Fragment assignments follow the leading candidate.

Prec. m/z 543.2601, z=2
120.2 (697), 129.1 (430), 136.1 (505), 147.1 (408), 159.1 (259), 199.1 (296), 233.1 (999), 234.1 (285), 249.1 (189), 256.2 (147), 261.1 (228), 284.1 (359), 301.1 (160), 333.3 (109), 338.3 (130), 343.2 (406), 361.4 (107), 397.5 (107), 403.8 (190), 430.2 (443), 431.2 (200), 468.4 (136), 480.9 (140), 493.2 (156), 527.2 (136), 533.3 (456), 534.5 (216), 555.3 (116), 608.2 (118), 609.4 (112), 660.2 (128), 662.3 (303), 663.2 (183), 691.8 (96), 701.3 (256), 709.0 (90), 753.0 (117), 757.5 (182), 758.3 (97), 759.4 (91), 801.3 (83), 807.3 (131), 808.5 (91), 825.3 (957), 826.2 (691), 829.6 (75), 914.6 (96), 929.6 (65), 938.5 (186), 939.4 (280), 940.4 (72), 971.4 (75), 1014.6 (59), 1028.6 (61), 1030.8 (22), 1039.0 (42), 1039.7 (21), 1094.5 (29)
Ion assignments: [(129.1, "y1-H2O"), (136.1, "immonium Y"), (147.1, "y1"), (159.1, "immonium W"), (233.1, "a2"), (261.1, "b2"), (333.3, "y2"), (430.2, "y3"), (533.3, "y4"), (662.3, "y5"), (825.3, "y6"), (938.5, "y7"), (939.4, "b7"), (940.4, "b7 M+1")]
Top candidate: FLYECPWK (prob. 99%)
Modifications: none; Error: +0.4 ppm; Backbone bonds with an ion: 7 of 7; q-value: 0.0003; From protein: Pyruvate carboxylase (pc.L, A0A974D4L2); Protein positions: 618-625; Order not fixed by the main ion series: none

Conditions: Sampled organism(s): Xenopus laevis. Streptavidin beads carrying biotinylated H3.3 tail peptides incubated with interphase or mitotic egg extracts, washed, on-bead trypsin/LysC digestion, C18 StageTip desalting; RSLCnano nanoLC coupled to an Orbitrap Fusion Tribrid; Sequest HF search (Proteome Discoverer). Conditions of this sample: material: egg extract; extract: biotinylated H3.3 N-terminal tail peptide pull-down, streptavidin beads. Proteolysis: trypsin. Fragmented using HCD. Fragment masses are of low resolution, good to about 0.5 m/z.